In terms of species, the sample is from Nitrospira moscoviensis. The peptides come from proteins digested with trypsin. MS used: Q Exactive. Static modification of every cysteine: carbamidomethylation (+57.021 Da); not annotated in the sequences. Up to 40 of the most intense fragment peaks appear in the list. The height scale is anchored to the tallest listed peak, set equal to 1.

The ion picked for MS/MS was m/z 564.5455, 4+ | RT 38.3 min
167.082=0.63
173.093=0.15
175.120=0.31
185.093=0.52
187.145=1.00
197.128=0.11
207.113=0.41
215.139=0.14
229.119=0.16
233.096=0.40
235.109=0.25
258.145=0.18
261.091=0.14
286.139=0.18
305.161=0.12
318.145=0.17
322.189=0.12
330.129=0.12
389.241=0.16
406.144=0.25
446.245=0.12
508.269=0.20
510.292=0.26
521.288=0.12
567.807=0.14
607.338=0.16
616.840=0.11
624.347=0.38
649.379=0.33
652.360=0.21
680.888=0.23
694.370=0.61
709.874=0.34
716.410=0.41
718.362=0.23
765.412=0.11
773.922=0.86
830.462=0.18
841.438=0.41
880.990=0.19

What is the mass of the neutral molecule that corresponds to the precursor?
Mass (neutral) 2254.153 Da, computed as (m/z − 1.00728) × 4.

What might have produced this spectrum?
EMYATIDALIDRVDAQFRK, 0.99

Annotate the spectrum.
773.92 → y13++
716.41 → y12++
233.10 → a2
624.35 → y10++
649.38 → y5
510.29 → y8++
406.14 → b3-H2O
680.89 → y11++
880.99 → y15++
830.46 → y14++
286.14 → int VDA
261.09 → b2
567.81 → y9++
765.41 → y13-NH3++

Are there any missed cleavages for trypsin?
The missed-cleavage count is 2, with no cut after R12 and R18.